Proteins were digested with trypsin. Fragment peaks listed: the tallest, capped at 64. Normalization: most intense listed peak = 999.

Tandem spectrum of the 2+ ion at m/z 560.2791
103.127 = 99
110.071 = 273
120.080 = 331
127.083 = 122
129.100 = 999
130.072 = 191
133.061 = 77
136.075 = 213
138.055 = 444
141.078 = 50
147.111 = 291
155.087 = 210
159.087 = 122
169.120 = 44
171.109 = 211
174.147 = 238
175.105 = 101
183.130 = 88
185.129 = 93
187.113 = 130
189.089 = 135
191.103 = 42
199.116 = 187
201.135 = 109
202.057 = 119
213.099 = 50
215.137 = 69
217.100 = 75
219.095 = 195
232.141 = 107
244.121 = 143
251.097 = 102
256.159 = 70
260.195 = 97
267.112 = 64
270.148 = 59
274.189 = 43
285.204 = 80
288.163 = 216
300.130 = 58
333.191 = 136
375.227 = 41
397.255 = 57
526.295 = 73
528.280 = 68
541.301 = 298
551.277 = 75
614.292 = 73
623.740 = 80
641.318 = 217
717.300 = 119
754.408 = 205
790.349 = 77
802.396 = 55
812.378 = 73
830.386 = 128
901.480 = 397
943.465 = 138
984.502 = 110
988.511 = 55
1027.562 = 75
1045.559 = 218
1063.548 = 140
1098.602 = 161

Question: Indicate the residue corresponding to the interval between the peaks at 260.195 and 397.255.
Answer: Measured gap 137.060 versus residue mass 137.059: a match to histidine (H).

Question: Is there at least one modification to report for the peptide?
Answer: Yes, the following: oxidation on M2.

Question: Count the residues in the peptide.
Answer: 9 residues in total.

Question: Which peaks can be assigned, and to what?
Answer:
- 110.071: H immonium
- 120.080: F immonium
- 129.100: y1-H2O
- 147.111: y1
- 260.195: y2
- 397.255: y3
- 526.295: y4
- 551.277: prec-H2O 2+
- 641.318: y5
- 754.408: y6
- 901.480: y7
- 984.502: y8-CH4SO

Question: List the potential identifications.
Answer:
  AM(ox)FIDEHLK	0.99

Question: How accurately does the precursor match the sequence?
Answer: Referenced to the computed m/z of 560.2788, the error is +0.5 ppm.

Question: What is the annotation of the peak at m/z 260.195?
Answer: Ion: y2. m/z: 260.195. Corresponds to the last 2 residues (LK), charge 1+.

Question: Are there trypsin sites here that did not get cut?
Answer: There are none.

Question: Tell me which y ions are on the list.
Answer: y1, y2, y3, y4, y5, y6 and y7.